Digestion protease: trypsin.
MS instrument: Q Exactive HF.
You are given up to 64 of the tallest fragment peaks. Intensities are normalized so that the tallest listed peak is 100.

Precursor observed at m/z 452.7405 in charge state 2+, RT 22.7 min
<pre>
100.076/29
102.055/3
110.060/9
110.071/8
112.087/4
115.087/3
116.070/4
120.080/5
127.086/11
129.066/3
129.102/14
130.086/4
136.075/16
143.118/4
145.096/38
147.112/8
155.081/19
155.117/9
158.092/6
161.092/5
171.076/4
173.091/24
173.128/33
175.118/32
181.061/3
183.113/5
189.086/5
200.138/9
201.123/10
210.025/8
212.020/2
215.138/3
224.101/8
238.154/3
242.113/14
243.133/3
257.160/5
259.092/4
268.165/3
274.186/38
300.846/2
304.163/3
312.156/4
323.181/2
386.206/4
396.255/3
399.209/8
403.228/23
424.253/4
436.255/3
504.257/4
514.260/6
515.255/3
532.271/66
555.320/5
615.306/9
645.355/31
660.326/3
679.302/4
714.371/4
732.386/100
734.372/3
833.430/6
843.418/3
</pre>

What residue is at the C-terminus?
Arginine [R].

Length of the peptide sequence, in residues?
It contains 8 residues.

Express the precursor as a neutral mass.
First m/z − 1.00728, then × 2: 903.466 Da.

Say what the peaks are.
175.118 -> y(1) | 274.186 -> y(2) | 403.228 -> y(3) | 532.271 -> y(4) | 645.355 -> y(5) | 323.181 -> y(5)++ | 732.386 -> y(6) | 833.430 -> y(7) | 173.091 -> b(2) | 158.092 -> y(1)-NH3 | 257.160 -> y(2)-NH3 | 386.206 -> y(3)-NH3 | 514.260 -> y(4)-H2O | 714.371 -> y(6)-H2O | 155.081 -> b(2)-H2O | 242.113 -> b(3)-H2O | 145.096 -> a(2) | 161.092 -> int. TS-CO | 171.076 -> int. TS-H2O | 173.128 -> int. SL-CO | 183.113 -> int. SL-H2O | 189.086 -> int. TS | 201.123 -> int. SL | 215.138 -> int. LE-CO | 243.133 -> int. LE | 259.092 -> int. EE | 102.055 -> Imm-E | 112.087 -> Imm-R-NH3

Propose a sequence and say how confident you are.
{"ATSLEEVR": "99%"}

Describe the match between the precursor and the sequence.
Theoretical m/z = 452.7404, thus error = +0.3 ppm.

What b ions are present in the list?
b2.

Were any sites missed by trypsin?
None.